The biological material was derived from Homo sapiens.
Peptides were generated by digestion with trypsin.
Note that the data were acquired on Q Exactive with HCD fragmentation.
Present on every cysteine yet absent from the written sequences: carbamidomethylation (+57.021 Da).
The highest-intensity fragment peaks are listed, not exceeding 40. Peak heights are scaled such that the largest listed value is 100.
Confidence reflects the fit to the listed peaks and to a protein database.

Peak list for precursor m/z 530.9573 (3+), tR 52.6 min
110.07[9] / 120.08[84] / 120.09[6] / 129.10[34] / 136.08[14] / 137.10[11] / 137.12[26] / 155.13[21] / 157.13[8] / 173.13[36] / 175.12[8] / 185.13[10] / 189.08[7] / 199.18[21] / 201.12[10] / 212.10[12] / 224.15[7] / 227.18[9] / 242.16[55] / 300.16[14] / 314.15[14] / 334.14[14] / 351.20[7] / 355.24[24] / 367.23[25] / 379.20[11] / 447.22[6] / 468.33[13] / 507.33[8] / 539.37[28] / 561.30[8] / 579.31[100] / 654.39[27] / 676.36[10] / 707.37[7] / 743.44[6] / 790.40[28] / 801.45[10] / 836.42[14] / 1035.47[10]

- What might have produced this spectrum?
  SLR[Label:13C(6)15N(4)]PDPNFDALISK[Label:13C(6)15N(2)] (prob. 0.99)

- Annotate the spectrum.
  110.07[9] [unknown] / 120.08[84] [immonium F] / 120.09[6] [unknown] / 129.10[34] [unknown] / 136.08[14] [unknown] / 137.10[11] [unknown] / 137.12[26] [y1-H2O] / 155.13[21] [y1] / 157.13[8] [AL-CO internal] / 173.13[36] [a2] / 175.12[8] [unknown] / 185.13[10] [AL internal] / 189.08[7] [unknown] / 199.18[21] [LI-CO internal] / 201.12[10] [b2] / 212.10[12] [PN internal] / 224.15[7] [y2-H2O] / 227.18[9] [LI internal] / 242.16[55] [y2] / 300.16[14] [DAL internal] / 314.15[14] [unknown] / 334.14[14] [FDA internal] / 351.20[7] [unknown] / 355.24[24] [y3] / 367.23[25] [b3] / 379.20[11] [R[Label:13C(6)15N(4)]PD internal] / 447.22[6] [FDAL internal] / 468.33[13] [y4] / 507.33[8] [unknown] / 539.37[28] [y5] / 561.30[8] [b5-H2O] / 579.31[100] [b5] / 654.39[27] [y6] / 676.36[10] [b6] / 707.37[7] [unknown] / 743.44[6] [unknown] / 790.40[28] [b7] / 801.45[10] [y7] / 836.42[14] [unknown] / 1035.47[10] [b9-NH3]